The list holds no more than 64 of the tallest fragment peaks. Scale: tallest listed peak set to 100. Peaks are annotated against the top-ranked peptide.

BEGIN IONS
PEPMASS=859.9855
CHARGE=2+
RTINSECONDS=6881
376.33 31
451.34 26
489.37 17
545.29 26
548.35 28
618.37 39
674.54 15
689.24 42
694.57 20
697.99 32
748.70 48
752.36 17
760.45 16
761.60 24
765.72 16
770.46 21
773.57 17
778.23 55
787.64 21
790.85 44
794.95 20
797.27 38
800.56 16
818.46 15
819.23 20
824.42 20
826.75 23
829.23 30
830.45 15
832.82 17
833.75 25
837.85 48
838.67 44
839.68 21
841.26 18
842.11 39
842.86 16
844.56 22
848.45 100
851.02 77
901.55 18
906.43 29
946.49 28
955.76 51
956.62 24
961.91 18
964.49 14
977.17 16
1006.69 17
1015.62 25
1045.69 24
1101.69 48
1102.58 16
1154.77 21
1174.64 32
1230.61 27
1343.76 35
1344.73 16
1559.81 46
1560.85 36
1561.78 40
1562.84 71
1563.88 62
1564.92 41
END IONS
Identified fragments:
851.02 parent-H2O++
1101.69 y10+
618.37 b3+
1343.76 y12+
1174.64 b8+
376.33 b1+
946.49 b6+
1230.61 y11+
451.34 y8++
545.29 y5+
1045.69 b7+
901.55 y8+
489.37 b2+
773.57 y7+
1344.73 y12+ isotope
800.56 b5-H2O+
1102.58 y10+ isotope
818.46 b5+
674.54 y6+
Best hit: (+304.21)-ALEAEQVEITVGR
Match confidence: 99%
PTMs: a TMTpro tag on the N-terminus; Formula: C68[13C]7H128N18[15N]2O25; Precursor mass error: +1.7 ppm; Intensity explained: 27%; Bond coverage: 7 of 12; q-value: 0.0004; Measured neutral mass: 1717.956 Da; Order taken from the database: A4-E5, I9-R13

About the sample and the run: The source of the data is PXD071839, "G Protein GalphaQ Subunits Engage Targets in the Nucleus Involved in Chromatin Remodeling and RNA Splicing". Source species: Homo sapiens. The sample: strain: HEK293A; material: cells; extract: streptavidin pulldown of biotinylated proteins; multiplexed conditions: Galphaq(Q209L)-TurboID, Galphaq(wild type)-TurboID, TurboID-CaaX control. The proteins were cleaved with trypsin. The mass spectrometer used was Orbitrap Fusion, with CID as the fragmentation method. MS2 resolution: low (0.5 m/z tolerance).